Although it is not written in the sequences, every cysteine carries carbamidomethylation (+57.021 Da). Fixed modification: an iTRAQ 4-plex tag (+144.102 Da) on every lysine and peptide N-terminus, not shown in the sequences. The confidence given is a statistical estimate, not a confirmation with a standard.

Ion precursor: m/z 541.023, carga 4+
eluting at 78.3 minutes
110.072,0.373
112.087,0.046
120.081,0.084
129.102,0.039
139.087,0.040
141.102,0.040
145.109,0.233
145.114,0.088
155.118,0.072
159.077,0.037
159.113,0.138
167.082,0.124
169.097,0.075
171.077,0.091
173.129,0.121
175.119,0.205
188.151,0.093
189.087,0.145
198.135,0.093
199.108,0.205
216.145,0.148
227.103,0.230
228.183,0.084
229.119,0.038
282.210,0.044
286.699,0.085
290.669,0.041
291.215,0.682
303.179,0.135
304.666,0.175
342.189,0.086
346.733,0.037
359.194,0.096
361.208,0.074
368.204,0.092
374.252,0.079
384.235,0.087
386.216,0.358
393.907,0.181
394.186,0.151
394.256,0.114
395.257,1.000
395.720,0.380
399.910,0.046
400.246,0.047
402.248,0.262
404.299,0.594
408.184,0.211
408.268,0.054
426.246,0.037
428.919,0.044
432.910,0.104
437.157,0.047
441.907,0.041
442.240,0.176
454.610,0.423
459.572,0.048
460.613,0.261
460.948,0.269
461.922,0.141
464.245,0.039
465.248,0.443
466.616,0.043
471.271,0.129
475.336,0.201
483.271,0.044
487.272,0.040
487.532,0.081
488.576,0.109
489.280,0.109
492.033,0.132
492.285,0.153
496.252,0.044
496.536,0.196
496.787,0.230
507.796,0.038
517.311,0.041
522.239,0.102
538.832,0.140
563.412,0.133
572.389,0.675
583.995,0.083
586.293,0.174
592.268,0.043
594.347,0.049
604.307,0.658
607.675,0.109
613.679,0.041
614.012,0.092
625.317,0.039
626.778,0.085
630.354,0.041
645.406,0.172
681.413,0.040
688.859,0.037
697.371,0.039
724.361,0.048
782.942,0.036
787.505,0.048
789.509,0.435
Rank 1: ASVSDLS[Phospho]PRERS[Phospho]PALK
Assignment confidence: confident, 99%
Alternative assignments: none in contention
Calculated monoisotopic mass: 2160.0585 Da
Intensity explained: 29%
Cleavages seen: 9 of 15
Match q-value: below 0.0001
Source protein: Thyroid hormone receptor-associated protein 3 (Thrap3, Q569Z6)
Taxon: Mus musculus
Order not shown by the fragments: L6-S12
Peak annotations:
y1	291.215
y4	572.389
b5	604.307
y2	404.299
b3	402.248
intact tag	145.109
y3	475.336
b5-H2O	586.293
b1	216.145
b2	303.179
b4-H2O	471.271
b4	489.280
a1	188.151
b3-H2O	384.235
y4^2	286.699
a3	374.252
immonium R-NH3	112.087

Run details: This one is from Mus musculus. The sample: material: primary astrocytes; extract: singly phosphorylated peptides; fraction: 2. Proteins were cut into peptides with trypsin. Run on Q Exactive.